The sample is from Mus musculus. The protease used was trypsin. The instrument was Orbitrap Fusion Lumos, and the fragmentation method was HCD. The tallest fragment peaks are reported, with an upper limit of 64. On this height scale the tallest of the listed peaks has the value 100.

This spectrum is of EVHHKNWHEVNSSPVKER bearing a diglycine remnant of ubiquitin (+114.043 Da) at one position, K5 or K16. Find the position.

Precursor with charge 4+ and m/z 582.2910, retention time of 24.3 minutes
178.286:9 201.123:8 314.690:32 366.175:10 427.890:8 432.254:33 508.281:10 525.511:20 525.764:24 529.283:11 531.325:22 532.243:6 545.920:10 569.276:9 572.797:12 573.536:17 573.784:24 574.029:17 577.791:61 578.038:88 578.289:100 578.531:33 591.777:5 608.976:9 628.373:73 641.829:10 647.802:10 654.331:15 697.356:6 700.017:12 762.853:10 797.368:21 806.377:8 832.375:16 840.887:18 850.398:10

Assigned site K5: EVHHK(+114.04)NWHEVNSSPVKER. With the modification on K5 there is a fit to y5^2+ at 314.690, y3 at 432.254 and y5 at 628.373; with it on K16 there is not.

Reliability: 99%
Identified fragments: a2 201.123 | y5^2+ 314.690 | b3 366.175 | y11^3+ 427.890 | y3 432.254 | y9^2+ 508.281 | y4 531.325 | y10^2+ 572.797 | parent-H2O^4+ 577.791 | parent-NH3^4+ 578.038 | parent-NH3^4+ iso1 578.289 | b8^2+ 591.777 | y5 628.373 | y15^3+ 654.331 | y16^3+ 700.017 | b11^2+ 762.853 | b12-H2O^2+ 797.368 | b12^2+ 806.377 | b13-H2O^2+ 840.887